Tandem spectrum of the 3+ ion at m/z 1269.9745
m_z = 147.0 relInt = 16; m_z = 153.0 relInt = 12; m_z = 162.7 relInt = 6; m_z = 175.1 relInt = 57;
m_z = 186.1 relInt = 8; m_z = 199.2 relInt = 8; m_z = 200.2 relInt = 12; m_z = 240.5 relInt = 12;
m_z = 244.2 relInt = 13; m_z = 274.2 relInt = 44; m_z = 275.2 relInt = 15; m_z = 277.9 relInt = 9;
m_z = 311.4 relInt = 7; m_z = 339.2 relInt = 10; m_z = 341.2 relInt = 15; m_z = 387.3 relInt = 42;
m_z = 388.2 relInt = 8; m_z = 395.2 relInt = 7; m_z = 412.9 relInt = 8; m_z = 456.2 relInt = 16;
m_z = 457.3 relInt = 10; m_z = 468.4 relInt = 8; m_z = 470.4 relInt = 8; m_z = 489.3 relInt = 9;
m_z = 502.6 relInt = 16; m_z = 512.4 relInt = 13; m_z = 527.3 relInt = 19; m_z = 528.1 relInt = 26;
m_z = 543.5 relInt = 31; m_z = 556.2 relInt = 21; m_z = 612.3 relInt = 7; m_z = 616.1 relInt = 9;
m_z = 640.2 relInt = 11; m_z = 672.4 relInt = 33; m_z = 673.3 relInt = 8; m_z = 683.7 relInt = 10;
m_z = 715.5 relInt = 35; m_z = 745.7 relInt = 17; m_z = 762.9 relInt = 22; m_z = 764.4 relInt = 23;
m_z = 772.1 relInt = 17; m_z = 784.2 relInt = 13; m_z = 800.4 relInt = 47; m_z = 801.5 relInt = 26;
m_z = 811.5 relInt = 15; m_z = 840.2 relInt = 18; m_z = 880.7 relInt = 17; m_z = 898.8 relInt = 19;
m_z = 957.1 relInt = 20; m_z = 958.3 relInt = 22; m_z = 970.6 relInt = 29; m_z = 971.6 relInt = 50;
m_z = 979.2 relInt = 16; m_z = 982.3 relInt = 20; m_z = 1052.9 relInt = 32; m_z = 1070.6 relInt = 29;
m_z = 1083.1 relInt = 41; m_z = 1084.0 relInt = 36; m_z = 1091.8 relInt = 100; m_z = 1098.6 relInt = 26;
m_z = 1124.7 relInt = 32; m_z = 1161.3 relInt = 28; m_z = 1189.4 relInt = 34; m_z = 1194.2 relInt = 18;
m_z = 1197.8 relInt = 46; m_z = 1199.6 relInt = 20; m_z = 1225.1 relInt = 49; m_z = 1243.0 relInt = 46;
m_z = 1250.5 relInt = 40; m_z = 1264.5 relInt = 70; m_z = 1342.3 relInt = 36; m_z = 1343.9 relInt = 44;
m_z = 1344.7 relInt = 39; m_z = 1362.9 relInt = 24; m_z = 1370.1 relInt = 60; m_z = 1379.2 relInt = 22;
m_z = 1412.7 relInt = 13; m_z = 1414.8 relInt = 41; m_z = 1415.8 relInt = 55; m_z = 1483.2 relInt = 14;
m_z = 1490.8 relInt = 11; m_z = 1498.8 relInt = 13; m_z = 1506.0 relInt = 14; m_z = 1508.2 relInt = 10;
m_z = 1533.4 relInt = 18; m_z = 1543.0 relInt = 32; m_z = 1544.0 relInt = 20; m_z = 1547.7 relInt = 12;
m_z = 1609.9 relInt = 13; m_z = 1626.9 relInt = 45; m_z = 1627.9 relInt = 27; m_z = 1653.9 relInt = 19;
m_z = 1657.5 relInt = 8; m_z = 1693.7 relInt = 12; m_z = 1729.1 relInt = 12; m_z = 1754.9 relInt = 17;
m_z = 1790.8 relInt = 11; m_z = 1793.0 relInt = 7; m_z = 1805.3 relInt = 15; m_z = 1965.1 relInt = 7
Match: VQGEADDLEIKAQTQPDDQAIQAGSTQGLQEGVLVR [confident, 99%]
PTMs: none
Chemical formula: C159H263N47O61
Monoisotopic mass: 3806.8923 Da
Precursor mass error: +2.5 ppm
Bond coverage: 18 of 35
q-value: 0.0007
Neutral mass: 3806.902 Da
Peaks accounted for:
m/z 175.1: y1
m/z 274.2: y2
m/z 387.3: y3
m/z 543.5: y5
m/z 672.4: y6
m/z 800.4: y7
m/z 970.6: y9
m/z 1098.6: y10
m/z 1199.6: y11
m/z 1343.9: y13
m/z 1414.8: y14
m/z 1543.0: y15
m/z 772.1: y15^2
m/z 1091.8: y21^2
m/z 1370.1: y26^2
m/z 1490.8: y28^2
m/z 1547.7: y29^2
m/z 1790.8: y34^2
m/z 715.5: b7
m/z 1070.6: b10
m/z 1498.8: b14
m/z 1626.9: b15
m/z 1197.8: b22^2
m/z 1609.9: b15-NH3
m/z 1124.7: b21-H2O^2
m/z 200.2: a2
m/z 1264.5: p-H2O^3
m/z 388.2: y3 M+1
m/z 673.3: y6 M+1
m/z 801.5: y7 M+1
m/z 1344.7: y13 M+1
m/z 1544.0: y15 M+1
m/z 1627.9: b15 M+1

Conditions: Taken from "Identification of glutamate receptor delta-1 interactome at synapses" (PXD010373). The sample under study is from Mus musculus. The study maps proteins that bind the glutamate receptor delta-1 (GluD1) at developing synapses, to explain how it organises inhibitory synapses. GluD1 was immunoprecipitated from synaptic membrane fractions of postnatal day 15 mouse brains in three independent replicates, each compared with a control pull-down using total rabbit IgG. Conditions of this sample: strain: Swiss; material: brain synaptic membrane fraction; time: postnatal day 15; extract: immunoprecipitation, on-bead tryptic digest. Enzyme: trypsin. Data were collected with HCD fragmentation on Orbitrap Fusion Lumos. Expect fragment mass errors of up to 0.5 m/z.